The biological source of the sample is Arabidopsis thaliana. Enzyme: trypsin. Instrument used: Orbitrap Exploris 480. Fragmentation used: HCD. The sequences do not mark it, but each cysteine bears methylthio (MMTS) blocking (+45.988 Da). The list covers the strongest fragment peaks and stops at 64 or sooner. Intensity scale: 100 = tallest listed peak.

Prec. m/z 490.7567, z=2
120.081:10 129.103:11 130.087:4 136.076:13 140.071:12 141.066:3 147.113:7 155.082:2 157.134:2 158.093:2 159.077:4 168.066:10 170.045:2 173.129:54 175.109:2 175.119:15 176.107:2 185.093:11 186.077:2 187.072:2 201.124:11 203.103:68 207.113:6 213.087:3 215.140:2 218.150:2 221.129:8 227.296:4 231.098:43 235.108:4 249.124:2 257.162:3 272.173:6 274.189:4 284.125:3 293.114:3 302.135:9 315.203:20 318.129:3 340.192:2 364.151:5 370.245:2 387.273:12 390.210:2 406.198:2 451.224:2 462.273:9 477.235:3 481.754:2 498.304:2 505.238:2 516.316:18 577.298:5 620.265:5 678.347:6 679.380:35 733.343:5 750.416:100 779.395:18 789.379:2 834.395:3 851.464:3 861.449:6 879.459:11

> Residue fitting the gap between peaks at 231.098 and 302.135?
Delta = 71.037; match: alanine (A) (residue mass 71.037).

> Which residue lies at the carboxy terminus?
Arginine, written R.

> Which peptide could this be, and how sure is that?
TEAYELVR
Estimated confidence: 0.99

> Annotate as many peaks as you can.
immonium Y = 136.08; y1-NH3 = 158.09; y1 = 175.12; a2 = 203.10; internal AY-CO = 207.11; b2-H2O = 213.09; b2 = 231.10; internal AY = 235.11; y2-NH3 = 257.16; y2 = 274.19; b3-H2O = 284.13; internal YE = 293.11; b3 = 302.14; y5++ = 340.19; internal EAY = 364.15; y3-NH3 = 370.25; y3 = 387.27; internal YEL = 406.20; internal AYEL = 477.24; precursor-H2O++ = 481.75; y4-H2O = 498.30; y4 = 516.32; y5 = 679.38; y6 = 750.42; y7-H2O = 861.45; y7 = 879.46